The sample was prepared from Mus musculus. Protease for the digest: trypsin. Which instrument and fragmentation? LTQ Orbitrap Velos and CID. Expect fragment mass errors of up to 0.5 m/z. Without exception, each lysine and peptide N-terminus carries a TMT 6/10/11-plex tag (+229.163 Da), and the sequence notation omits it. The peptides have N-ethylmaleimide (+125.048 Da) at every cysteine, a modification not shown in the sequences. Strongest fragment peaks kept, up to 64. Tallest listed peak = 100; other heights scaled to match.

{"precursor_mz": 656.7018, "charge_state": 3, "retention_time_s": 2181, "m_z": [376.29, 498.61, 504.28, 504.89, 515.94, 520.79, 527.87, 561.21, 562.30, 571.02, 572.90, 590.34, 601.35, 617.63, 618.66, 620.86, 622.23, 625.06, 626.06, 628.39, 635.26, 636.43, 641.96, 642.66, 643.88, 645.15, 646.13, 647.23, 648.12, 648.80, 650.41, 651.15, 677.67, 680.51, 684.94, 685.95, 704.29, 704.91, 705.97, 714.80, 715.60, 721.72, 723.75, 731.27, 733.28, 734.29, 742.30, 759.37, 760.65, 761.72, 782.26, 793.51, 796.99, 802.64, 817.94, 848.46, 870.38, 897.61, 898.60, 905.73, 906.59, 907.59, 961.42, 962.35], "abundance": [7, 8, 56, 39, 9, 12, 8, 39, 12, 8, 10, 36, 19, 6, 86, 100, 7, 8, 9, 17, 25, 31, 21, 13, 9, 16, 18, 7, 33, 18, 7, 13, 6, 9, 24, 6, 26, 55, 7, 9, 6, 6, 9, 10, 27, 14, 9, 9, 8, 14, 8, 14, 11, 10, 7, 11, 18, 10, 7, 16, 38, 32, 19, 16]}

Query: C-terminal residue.
Arginine, i.e. R.

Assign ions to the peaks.
504.28,b5++
561.21,y5
562.30,y5 isotope
617.63,y12++
618.66,b7++
704.29,b9++
733.28,y7
848.46,y8
897.61,b13++
961.42,y9

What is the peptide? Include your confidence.
1) FKASDLDGDLTATR 0.98

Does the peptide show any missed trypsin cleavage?
After K2; 1 in total.

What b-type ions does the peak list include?
b5, b7, b9 and b13.

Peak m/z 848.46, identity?
The ion y8 accounts for m/z 848.46: the last 8 residues (DGDLTATR), charge 1+.